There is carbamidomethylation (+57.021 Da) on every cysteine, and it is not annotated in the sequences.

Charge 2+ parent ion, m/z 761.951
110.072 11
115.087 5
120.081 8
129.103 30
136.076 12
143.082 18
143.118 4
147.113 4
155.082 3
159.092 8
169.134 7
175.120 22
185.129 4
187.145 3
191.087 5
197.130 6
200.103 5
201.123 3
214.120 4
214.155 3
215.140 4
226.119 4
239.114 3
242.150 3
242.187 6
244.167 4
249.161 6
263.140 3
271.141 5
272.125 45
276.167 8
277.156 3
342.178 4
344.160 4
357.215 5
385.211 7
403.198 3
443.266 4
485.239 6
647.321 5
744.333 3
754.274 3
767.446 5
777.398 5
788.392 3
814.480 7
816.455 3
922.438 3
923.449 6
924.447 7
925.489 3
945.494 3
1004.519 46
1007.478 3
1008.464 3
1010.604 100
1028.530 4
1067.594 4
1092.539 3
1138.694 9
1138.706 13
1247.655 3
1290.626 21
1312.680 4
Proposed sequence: AAEIKPVGVGELLAR
Match confidence: high
Modifications: none | Molecular formula: C68H119N19O20 | Theoretical neutral mass: 1521.8879 Da | Bond coverage: 6 of 14 | Taxon: Streptomyces rimosus | Precursor neutral mass: 1521.887 Da | Order taken from the database: P6-V7, G8-A14
Peak labels: 1010.604 y10+ | 272.125 b3+ | 175.120 y1+ | 143.082 b2+ | 1138.694 y11+ | 814.480 y8+ | 385.211 b4+ | 357.215 a4+ | 115.087 a2+ | 214.120 internal GVG

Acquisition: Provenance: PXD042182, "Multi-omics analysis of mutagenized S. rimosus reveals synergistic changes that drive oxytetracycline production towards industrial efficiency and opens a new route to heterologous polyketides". Source organism: Streptomyces rimosus subsp. rimosus. Protein digestion was performed with trypsin. What were the spectra measured on? Q Exactive HF. Processing: isotope clusters collapsed and converted to charge 1; other peaks left as measured.